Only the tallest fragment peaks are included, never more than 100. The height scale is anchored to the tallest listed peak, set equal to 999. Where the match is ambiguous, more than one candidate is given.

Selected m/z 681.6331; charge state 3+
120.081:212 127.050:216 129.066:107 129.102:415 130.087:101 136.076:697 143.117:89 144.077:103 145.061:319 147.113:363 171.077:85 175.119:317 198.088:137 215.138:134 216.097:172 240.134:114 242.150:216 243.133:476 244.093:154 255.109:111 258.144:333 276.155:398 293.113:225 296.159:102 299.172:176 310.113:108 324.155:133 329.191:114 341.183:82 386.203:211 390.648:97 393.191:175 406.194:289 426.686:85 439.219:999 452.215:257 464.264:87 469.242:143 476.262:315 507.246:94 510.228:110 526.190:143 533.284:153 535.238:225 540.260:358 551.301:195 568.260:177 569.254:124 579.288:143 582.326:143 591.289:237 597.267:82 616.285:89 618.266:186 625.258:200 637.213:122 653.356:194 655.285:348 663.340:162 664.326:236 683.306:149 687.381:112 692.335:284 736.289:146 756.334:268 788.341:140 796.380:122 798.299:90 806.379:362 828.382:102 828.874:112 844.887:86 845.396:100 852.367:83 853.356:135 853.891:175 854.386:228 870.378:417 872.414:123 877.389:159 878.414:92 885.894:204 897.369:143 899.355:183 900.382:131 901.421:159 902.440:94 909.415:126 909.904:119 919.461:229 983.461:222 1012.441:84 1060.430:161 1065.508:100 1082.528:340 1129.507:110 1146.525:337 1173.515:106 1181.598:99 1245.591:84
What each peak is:
175.119 → y1+ +R
393.191 → y3+ +AM[Oxidation]
540.260 → y4+ +F
655.285 → y5+ +D
756.334 → y6+ +T
870.378 → y7+ +N
983.461 → y8+ +L
1146.525 → y9+ +Y
1245.591 → y10+ +V
828.382 → y14++
885.894 → y15++ +D
145.061 → b2+ +GS
798.299 → b8+
897.369 → b9+ +V
1060.430 → b10+ +Y
1173.515 → b11+ +L
329.191 → y3-CH4SO+
476.262 → y4-CH4SO+
591.289 → y5-CH4SO+
692.335 → y6-CH4SO+
806.379 → y7-CH4SO+
852.367 → y7-H2O+
853.356 → y7-NH3+
426.686 → y7-H2O++
919.461 → y8-CH4SO+
1082.528 → y9-CH4SO+
1129.507 → y9-NH3+
1181.598 → y10-CH4SO+
796.380 → y14-CH4SO++
853.891 → y15-CH4SO++
127.050 → b2-H2O+
255.109 → b3-H2O+
390.648 → b8-H2O++
310.113 → int. GDH
120.081 → imm F
136.076 → imm Y
854.386 → y15-CH4SO++ iso1
Potential peptides:
* GSQDTGDHVYLNTDFAM[Oxidation]R: 0.99
Modifications: oxidation on M17; Elemental formula: C85H127N25O32S; Precursor mass error: -1.2 ppm; Share of listed intensity explained: 42%; Backbone bonds with an ion: 12 of 17; Measured neutral mass: 2041.877 Da; Order taken from the database: G1-S2, T5-H8, A16-M17

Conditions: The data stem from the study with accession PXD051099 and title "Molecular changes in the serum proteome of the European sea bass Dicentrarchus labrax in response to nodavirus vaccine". Source species: Dicentrarchus labrax. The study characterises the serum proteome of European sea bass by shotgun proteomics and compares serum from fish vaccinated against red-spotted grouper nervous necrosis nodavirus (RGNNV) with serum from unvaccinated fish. Experimental condition: material: blood serum. Cleaved with trypsin. Note that the instrument was Orbitrap Exploris 480.